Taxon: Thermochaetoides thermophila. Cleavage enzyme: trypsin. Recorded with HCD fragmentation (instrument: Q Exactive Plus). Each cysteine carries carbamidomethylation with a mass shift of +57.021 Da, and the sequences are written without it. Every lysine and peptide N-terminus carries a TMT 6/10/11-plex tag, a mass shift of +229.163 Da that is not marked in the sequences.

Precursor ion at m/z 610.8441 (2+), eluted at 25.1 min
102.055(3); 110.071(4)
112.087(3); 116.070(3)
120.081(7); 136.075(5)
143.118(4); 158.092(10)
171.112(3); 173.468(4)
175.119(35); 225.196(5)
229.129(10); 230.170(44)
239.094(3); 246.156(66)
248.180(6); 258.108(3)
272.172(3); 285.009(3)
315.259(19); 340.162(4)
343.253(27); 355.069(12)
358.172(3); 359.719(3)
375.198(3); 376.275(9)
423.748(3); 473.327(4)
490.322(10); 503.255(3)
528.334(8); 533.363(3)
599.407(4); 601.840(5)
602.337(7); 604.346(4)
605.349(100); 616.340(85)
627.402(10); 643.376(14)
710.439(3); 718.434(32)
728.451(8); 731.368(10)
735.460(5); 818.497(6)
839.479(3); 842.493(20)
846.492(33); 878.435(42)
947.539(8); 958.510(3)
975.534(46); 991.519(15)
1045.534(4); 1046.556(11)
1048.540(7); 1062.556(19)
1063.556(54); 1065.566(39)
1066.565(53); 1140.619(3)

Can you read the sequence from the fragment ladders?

Since the precursor at m/z 610.8441 has charge 2+, its neutral mass is 1219.674 Da.

y ladder from the C-terminus, baseline water + proton = 19.018:
y1 175.119: +156.101 = R
y2 246.156: +71.037 = A
y3 375.198: +129.042 = E
y4 503.255: +128.057 = Q
y5 616.340: +113.085 = L/I
y6 731.368: +115.028 = D
y7 878.435: +147.067 = F
MH+ - last y ion: 342.25 = L/I with the terminal +229.16

b series, read from the N-terminus, starting from a proton (1.007):
b1 343.253: +342.246 = L/I with the terminal +229.16
b2 490.322: +147.069 = F
b3 605.349: +115.027 = D
b4 718.434: +113.085 = L/I
b5 846.492: +128.058 = Q
b6 975.534: +129.042 = E
The last b ion falls 227.14 short of MH+ minus water, which corresponds to perhaps A + R, or L/I + N, or Q + V (order unknown)

The matching sequence is IFDLQEAR, which has a calculated mass of 1219.676 Da. Caveat: nothing in these steps tells L from I.

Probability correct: 99%
What each peak is: 605.35 = b3 | 616.34 = y5 | 246.16 = y2 | 975.53 = b6 | 230.17 = cleaved tag | 878.44 = y7 | 175.12 = y1 | 846.49 = b5 | 718.43 = b4 | 343.25 = b1 | 315.26 = a1 | 731.37 = y6 | 229.13 = y2-NH3 | 490.32 = b2 | 158.09 = y1-NH3 | 947.54 = a6 | 602.34 = precursor-NH3^2+ | 120.08 = immonium F | 818.50 = a5 | 601.84 = precursor-H2O^2+ | 503.26 = y4 | 112.09 = immonium R-NH3 | 958.51 = b6-NH3 | 258.11 = internal QE | 102.06 = immonium E | 358.17 = y3-NH3 | 375.20 = y3